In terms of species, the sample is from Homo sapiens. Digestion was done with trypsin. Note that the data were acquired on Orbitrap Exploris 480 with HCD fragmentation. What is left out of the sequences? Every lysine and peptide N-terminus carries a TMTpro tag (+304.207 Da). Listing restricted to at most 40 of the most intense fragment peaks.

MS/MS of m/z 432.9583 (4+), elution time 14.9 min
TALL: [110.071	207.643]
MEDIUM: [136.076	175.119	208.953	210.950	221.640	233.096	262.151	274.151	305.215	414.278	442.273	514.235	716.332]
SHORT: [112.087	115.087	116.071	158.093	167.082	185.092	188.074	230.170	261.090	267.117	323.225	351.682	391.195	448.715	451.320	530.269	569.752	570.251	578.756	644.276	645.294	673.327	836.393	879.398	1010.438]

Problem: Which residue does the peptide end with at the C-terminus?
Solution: Arginine, i.e. R.

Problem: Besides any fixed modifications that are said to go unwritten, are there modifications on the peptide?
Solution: Negative.

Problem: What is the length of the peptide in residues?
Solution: Its length is 11 residues.

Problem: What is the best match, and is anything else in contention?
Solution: HMEMYADRESR (almost certain)

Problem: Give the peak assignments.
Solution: imm H = 110.07; imm Y = 136.08; b1 = 442.27; whole tag = 305.22; y1 = 175.12; a1 = 414.28; y2 = 262.15; y4^2 = 274.15; internal ME-CO = 233.10; b1^2 = 221.64; y6-NH3 = 716.33; y8^2 = 514.24; internal ME = 261.09; y10^2 = 644.28; y9^2 = 578.76; imm R-NH3 = 112.09; y7^2 = 448.72; y7-NH3 = 879.40; b3^2 = 351.68; y5-NH3 = 645.29; y4-NH3 = 530.27; y3 = 391.20; y1-NH3 = 158.09; y9-H2O^2 isotope = 570.25; y9-H2O^2 = 569.75; y8-NH3 = 1010.44

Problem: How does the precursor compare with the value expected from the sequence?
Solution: The calculated m/z comes out at 432.9584, for an error of -0.2 ppm.